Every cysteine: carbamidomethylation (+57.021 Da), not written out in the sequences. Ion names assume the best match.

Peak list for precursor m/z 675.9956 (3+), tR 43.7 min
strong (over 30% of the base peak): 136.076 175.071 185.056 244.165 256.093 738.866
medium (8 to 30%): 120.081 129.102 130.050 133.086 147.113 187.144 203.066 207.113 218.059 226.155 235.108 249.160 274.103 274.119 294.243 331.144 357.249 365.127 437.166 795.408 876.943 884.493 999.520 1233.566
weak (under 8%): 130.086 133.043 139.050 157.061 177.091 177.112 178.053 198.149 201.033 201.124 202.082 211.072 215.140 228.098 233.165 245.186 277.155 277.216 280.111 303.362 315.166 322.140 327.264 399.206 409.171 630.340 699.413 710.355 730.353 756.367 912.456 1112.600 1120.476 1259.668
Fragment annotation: 147.113 is y1, 244.165 is y2, 357.249 is y3, 699.413 is y6, 884.493 is y8, 999.520 is y9, 1112.600 is y10, 1259.668 is y11, 630.340 is y11++, 710.355 is y12++, 738.866 is y13++, 795.408 is y14++, 876.943 is y15++, 912.456 is y16++, 203.066 is b2, 274.103 is b3, 437.166 is b4, 129.102 is y1-H2O, 130.086 is y1-NH3, 226.155 is y2-H2O, 730.353 is y13-NH3++, 185.056 is b2-H2O, 256.093 is b3-H2O, 175.071 is a2, 409.171 is a4, 207.113 is internal AY-CO, 218.059 is internal GC, 235.108 is internal AY, 249.160 is internal YL-CO, 277.155 is internal YL, 322.140 is internal SAY, 331.144 is internal LGC, 365.127 is internal GCF, 120.081 is imm F, 133.043 is imm C(cam), 136.076 is imm Y
Peptide: DSAYLGCFIDNAARDLPK - near certain
PTMs: only the fixed ones; Error: +1.2 ppm; Share of listed intensity explained: 80%; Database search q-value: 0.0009

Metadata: The sample derives from Macrostomum lignano. Conditions of this sample: strain: DV1; material: adhesive footprints. Proteins were digested with trypsin. Mass spectrometer Q Exactive, fragmentation HCD.